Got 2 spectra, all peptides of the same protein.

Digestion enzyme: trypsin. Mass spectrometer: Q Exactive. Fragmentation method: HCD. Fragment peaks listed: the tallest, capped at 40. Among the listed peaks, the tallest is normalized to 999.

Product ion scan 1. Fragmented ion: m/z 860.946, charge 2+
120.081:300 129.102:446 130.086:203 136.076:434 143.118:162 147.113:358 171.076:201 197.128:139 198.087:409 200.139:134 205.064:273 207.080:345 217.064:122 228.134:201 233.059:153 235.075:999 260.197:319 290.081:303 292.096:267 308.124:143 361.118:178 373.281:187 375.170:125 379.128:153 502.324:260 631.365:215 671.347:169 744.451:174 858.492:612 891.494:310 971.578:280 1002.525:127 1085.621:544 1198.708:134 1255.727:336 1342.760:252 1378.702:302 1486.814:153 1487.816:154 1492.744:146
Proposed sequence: M[Oxidation]SGSSGLNINLEELLK
Reliability: 0.99
Marked peaks: 129.102 (y1-H2O+) | 130.086 (y1-NH3+) | 147.113 (y1+) | 171.076 (b2-CH4SO+) | 200.139 (internal-LN-CO) | 207.080 (a2+) | 217.064 (b2-H2O+) | 228.134 (internal-LN) | 235.075 (b2+) | 260.197 (y2+) | 292.096 (b3+) | 361.118 (b4-H2O+) | 373.281 (y3+) | 379.128 (b4+) | 502.324 (y4+) | 631.365 (y5+) | 744.451 (y6+) | 858.492 (y7+) | 971.578 (y8+) | 1085.621 (y9+) | 1198.708 (y10+) | 1255.727 (y11+) | 1342.760 (y12+) | 1486.814 (y14+) | 1487.816 (y14+ M+1)

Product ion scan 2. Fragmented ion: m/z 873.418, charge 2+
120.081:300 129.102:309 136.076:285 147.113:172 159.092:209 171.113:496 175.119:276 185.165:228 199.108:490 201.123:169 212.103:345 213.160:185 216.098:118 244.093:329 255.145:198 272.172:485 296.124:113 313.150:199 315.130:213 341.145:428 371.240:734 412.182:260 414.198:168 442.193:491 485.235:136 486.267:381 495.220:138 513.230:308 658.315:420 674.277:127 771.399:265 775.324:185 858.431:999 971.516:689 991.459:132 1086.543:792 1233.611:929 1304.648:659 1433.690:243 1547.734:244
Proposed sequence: TPNEAFDISLGDDVPR
Reliability: 0.90
Marked peaks: 120.081 (immonium F) | 171.113 (a2+) | 175.119 (y1+) | 199.108 (b2+) | 201.123 (internal-IS) | 212.103 (internal-PN) | 216.098 (internal-NE-CO) | 244.093 (internal-NE) | 255.145 (y2-NH3+) | 272.172 (y2+) | 296.124 (b3-NH3+) | 313.150 (b3+) | 315.130 (internal-NEA) | 341.145 (internal-PNE) | 371.240 (y3+) | 412.182 (internal-PNEA) | 414.198 (a4+) | 442.193 (b4+) | 485.235 (a5+) | 486.267 (y4+) | 495.220 (b5-H2O+) | 513.230 (b5+) | 658.315 (y6+) | 674.277 (internal-PNEAFD) | 771.399 (y7+) | 775.324 (b7+) | 858.431 (y8+) | 971.516 (y9+) | 1086.543 (y10+) | 1233.611 (y11+) | 1304.648 (y12+) | 1433.690 (y13+) | 1547.734 (y14+)

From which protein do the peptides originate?
Lysine--tRNA ligase (lysS, A3DJ85, Acetivibrio thermocellus).

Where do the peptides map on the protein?
MSGSSGLNINLEELLK (287-302), TPNEAFDISLGDDVPR (317-332).

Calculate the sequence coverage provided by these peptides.
They account for 32 of the protein's 533 residues (6%).